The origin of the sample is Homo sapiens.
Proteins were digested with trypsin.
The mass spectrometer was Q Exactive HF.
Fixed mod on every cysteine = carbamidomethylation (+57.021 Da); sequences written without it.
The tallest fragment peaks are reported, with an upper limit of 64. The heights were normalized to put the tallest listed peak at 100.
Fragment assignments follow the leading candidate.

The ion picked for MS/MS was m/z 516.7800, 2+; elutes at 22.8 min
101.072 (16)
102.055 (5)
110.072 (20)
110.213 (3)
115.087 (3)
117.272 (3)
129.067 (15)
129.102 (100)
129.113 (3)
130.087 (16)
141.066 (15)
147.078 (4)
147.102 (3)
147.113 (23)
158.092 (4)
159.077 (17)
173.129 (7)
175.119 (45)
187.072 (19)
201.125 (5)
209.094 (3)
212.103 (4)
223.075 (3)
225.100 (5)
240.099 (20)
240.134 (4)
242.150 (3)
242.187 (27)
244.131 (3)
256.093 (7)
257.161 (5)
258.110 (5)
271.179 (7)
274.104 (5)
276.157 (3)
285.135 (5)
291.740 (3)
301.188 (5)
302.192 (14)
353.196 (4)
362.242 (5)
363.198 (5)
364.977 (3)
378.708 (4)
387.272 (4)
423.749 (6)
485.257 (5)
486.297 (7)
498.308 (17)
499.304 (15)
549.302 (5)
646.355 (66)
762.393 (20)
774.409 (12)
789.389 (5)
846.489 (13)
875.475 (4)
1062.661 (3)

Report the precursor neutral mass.
It comes to 1031.545 Da, via (m/z − 1.00728) × 2.

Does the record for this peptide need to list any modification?
No, nothing to report.

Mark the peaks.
{"147.113": "y_1 +K", "362.242": "y_3 +SK", "499.304": "y_4 +H", "846.489": "y_7 +SLF", "423.749": "y_7++", "187.072": "b_2 +GE", "274.104": "b_3 +S", "129.102": "y_1-H2O", "130.087": "y_1-NH3", "256.093": "b_3-H2O", "159.077": "a_2", "353.196": "internal HSK", "485.257": "internal SLFH", "102.055": "immonium E", "110.072": "immonium H"}

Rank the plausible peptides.
GESLFHSKK - near certain

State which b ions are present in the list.
b2 and b3.

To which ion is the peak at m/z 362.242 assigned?
m/z 362.242 is labelled y_3, which refers to the last 3 residues (SKK), charge 1+.

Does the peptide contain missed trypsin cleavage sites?
Missed after K8; count 1.

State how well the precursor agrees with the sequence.
Against the calculated m/z of 516.7773, the error is +5.3 ppm.